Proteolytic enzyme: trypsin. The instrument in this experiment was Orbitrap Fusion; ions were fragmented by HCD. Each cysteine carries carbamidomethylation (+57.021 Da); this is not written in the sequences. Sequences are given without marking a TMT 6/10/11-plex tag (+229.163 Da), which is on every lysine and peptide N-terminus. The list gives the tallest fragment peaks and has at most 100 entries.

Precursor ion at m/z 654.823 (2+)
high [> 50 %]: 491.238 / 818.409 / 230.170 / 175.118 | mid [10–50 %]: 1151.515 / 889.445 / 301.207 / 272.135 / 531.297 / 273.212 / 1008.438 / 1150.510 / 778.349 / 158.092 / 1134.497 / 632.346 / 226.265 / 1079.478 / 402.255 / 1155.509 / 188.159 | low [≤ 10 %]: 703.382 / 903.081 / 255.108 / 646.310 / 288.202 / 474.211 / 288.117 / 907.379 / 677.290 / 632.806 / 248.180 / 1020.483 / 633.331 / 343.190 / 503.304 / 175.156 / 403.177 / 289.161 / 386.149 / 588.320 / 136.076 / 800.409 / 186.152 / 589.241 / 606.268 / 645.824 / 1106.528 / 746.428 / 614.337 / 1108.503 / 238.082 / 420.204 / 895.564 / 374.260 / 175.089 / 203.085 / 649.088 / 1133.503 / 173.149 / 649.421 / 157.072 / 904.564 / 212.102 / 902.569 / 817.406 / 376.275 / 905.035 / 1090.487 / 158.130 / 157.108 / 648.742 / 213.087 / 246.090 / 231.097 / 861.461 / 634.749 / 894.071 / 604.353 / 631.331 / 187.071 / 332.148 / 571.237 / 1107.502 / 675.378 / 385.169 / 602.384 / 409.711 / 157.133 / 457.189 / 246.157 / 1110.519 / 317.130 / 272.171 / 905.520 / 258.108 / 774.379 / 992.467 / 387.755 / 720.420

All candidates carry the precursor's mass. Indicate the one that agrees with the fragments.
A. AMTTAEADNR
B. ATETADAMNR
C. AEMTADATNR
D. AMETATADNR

B, sequence ATETADAMNR.

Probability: 99%
Explained peaks: 175.118 = y1+ | 289.161 = y2+ | 420.204 = y3+ | 491.238 = y4+ | 606.268 = y5+ | 778.349 = y7+ | 1008.438 = y9+ | 301.207 = b1+ | 402.255 = b2+ | 531.297 = b3+ | 632.346 = b4+ | 703.382 = b5+ | 818.409 = b6+ | 889.445 = b7+ | 1020.483 = b8+ | 157.108 = y1-H2O+ | 158.092 = y1-NH3+ | 272.135 = y2-NH3+ | 403.177 = y3-NH3+ | 474.211 = y4-NH3+ | 589.241 = y5-NH3+ | 614.337 = b4-H2O+ | 273.212 = a1+ | 374.260 = a2+ | 503.304 = a3+ | 604.353 = a4+ | 645.824 = prec-H2O++ | 646.310 = prec-NH3++ | 175.089 = int(AM-CO) | 187.071 = int(AD) | 203.085 = int(AM) | 213.087 = int(TE-H2O) | 231.097 = int(TE) | 246.090 = int(MN) | 258.108 = int(ADA) | 288.117 = int(TAD) | 317.130 = int(AMN) | 230.170 = intact tag